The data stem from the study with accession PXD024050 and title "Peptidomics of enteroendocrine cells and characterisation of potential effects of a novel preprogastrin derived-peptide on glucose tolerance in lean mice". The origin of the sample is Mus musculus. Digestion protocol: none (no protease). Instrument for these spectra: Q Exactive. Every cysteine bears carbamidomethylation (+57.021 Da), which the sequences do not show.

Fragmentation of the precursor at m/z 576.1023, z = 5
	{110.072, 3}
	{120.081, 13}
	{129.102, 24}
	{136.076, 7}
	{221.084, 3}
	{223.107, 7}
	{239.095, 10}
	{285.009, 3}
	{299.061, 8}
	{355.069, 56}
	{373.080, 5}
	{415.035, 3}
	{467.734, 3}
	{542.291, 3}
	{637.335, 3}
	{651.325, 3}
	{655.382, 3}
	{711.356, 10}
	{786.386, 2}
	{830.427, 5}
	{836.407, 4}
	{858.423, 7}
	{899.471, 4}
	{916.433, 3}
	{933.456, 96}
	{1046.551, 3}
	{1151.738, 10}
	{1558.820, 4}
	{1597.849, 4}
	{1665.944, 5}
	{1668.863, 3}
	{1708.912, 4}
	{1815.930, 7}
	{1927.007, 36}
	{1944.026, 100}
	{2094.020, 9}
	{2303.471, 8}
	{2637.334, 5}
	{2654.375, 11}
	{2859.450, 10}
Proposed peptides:
- KEQGVLKDFLKNHKYDPGQKYHFG, 0.90
PTMs: none
Formula: C133H198N36O36
Theoretical neutral mass: 2875.4769 Da
Mass error: -0.6 ppm
Cleavages seen: 8 of 23
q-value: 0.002
Protein: Gastricsin (Pgc, Q9D7R7)
Location: 34-57
Protein's organism: Mus musculus
Neutral mass: 2875.475 Da
Stretches of unproven order: K1-V5, D8-K14, Y15-D16, G18-Q19, K20-H22, F23-G24
Peaks accounted for:
223.107 y2
651.325 y5
836.407 y7
933.456 y8
2094.020 y17
542.291 b5
655.382 b6
1665.944 b14
1944.026 b16
2654.375 b22
916.433 y8-17
1927.007 b16-17
2637.334 b22-17
711.356 int PGQKYH
110.072 immonium H
120.081 immonium F
136.076 immonium Y